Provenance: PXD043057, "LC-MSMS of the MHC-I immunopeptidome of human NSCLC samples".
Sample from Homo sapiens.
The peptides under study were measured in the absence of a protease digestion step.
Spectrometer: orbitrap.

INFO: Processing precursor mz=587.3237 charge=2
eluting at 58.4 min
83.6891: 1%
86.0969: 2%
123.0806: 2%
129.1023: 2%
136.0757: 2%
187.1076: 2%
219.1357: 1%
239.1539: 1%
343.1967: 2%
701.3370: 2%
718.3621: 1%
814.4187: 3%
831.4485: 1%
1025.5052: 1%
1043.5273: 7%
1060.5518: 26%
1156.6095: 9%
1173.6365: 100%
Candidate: REFRELPNI (confidence 0.90)
Calculated mass: 1172.6302 Da | Bond coverage: 2 of 8 | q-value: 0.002 | Protein: Collagen alpha-3(VI) chain (COL6A3, P12111) | Protein positions: 1597-1605 | Organism: Homo sapiens | Observed mass: 1172.633 Da | Order taken from the database: R1-E5, P7-I9
Fragment assignments: 343.1967 -> y3+ +PNI; 718.3621 -> b5+; 831.4485 -> b6+ +L; 701.3370 -> b5-NH3+; 814.4187 -> b6-NH3+; 1025.5052 -> b8-NH3+; 1173.6365 -> prec+; 86.0969 -> immonium L/I